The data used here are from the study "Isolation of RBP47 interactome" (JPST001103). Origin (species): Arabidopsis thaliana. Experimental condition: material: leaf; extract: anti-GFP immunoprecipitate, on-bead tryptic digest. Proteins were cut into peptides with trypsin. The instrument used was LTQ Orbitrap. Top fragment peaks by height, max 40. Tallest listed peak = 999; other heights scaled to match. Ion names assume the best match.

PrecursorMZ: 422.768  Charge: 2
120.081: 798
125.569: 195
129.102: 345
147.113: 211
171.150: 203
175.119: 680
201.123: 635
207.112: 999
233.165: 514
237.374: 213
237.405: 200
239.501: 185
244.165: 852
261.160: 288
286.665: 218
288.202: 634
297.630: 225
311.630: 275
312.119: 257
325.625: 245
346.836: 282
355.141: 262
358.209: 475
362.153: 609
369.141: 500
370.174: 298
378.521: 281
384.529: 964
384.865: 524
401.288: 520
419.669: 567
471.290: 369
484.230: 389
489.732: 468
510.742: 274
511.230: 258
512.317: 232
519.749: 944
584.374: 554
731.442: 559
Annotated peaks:
- y(1) +K, 147.113
- y(2) +P, 244.165
- y(3) +N, 358.209
- y(4) +I, 471.290
- y(5) +I, 584.374
- y(6) +F, 731.442
- b(2) +IF, 261.160
- y(1)-H2O, 129.102
- a(2), 233.165
- imm F, 120.081
Peptide call: IFIINPK, probability 0.50 or LFILNPK, probability 0.50
Precursor neutral mass: 843.521 Da